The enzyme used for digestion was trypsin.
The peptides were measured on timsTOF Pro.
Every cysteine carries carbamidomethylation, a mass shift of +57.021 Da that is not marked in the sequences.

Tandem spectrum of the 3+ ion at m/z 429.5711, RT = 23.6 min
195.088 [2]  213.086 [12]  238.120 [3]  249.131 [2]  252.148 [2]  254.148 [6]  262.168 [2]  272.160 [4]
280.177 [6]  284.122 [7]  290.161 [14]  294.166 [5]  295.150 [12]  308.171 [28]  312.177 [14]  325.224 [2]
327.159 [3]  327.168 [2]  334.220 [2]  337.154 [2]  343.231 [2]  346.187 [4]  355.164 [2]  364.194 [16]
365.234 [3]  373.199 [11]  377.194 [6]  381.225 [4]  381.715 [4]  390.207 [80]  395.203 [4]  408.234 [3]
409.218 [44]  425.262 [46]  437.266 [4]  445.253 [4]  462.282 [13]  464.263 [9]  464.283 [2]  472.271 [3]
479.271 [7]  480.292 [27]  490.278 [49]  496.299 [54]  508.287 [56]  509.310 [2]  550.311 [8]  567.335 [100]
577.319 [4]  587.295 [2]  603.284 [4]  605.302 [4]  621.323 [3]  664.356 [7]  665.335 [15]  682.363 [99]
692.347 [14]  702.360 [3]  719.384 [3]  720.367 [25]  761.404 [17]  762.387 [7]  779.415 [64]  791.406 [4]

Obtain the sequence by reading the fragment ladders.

Precursor record: m/z 429.5711 | charge 3+ | neutral mass 1285.691 Da.

y ladder, starting at 19.018 for water plus a proton, read from the C-terminus:
y2 312.177: +293.159 = tentatively H + R, order unknown
y3 425.262: +113.085 = L/I
y4 496.299: +71.037 = A
y5 567.335: +71.036 = A
y6 682.363: +115.028 = D
y7 779.415: +97.052 = P
Last y ion to whole peptide (MH+): 507.28 = a stretch of undetermined residues

With a proton (1.007) as the starting point, the b ladder from the N-terminus reads:
b2 195.088: +194.081 = tentatively G + H, order unknown
b3 308.171: +113.083 = L/I
b4 409.218: +101.047 = T
b5 508.287: +99.069 = V
b7 720.367: +212.080 = tentatively D + P, order unknown
b8 791.406: +71.039 = A

Combined: [194.081]LTVPDAAL[293.159]. These steps give only the mass of each gap. Any L could be I.

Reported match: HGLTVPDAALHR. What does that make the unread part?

- HG: calculated 194.080, observed 194.081
- HR: calculated 293.160, observed 293.159
The whole peptide comes to 1285.689 Da, against 1285.691 measured.

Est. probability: 0.99
Fragment matches:
- y2, 312.177
- y3, 425.262
- y4, 496.299
- y5, 567.335
- y6, 682.363
- y7, 779.415
- y7++, 390.207
- b2, 195.088
- b3, 308.171
- b4, 409.218
- b5, 508.287
- b7, 720.367
- b8, 791.406
- y2-NH3, 295.150
- y3-NH3, 408.234
- y4-NH3, 479.271
- y5-NH3, 550.311
- y6-H2O, 664.356
- y6-NH3, 665.335
- y7-H2O, 761.404
- y7-NH3, 762.387
- b3-H2O, 290.161
- b6-H2O++, 294.166
- b7-H2O, 702.360
- a3, 280.177
- a4, 381.225
- a5, 480.292
- int. PD, 213.086
- int. GLT-H2O, 254.148
- int. GLT, 272.160
- int. PDA, 284.122
- int. PDAALH, 605.302